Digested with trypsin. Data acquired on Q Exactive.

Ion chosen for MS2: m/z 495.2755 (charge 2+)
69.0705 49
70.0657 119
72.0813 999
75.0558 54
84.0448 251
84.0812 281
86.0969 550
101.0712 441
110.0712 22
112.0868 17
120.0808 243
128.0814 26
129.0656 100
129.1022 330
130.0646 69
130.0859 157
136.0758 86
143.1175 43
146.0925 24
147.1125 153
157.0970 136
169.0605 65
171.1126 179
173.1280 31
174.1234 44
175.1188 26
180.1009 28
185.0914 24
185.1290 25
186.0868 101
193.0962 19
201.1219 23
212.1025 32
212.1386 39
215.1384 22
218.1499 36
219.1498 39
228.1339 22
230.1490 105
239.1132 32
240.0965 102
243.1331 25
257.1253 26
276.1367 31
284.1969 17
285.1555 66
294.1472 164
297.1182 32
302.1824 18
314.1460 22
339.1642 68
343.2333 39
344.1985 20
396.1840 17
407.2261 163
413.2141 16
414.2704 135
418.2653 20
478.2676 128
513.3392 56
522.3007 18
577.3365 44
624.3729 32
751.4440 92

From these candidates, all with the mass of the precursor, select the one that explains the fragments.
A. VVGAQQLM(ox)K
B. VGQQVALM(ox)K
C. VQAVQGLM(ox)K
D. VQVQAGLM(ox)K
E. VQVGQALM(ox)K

B
Counting the matched b and y ions gives 3 for A, 7 for B, 4 for C, 4 for D and 5 for E.

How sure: secure, 99%
Annotation: immonium V (72.0813), immonium L/I (86.0969), immonium Q (101.0712), a2+ (129.1022), immonium K-NH3 (84.0812), immonium Q-NH3 (84.0448), internal VA (171.1126), y2+ (294.1472), y1-NH3+ (130.0859), y1+ (147.1125), b2+ (157.0970), y4-CH4SO+ (414.2704), y4+ (478.2676), y2-CH4SO+ (230.1490), internal GQ (186.0868), b3+ (285.1555), y5-CH4SO+ (513.3392), y5+ (577.3365), internal VA-CO (143.1175), y3-CH4SO+ (343.2333), y2-H2O+ (276.1367), internal QQ (257.1253), internal AL (185.1290), internal QV (228.1339), internal GQQ (314.1460), internal VAL (284.1969), b4-NH3+ (396.1840), b4+ (413.2141)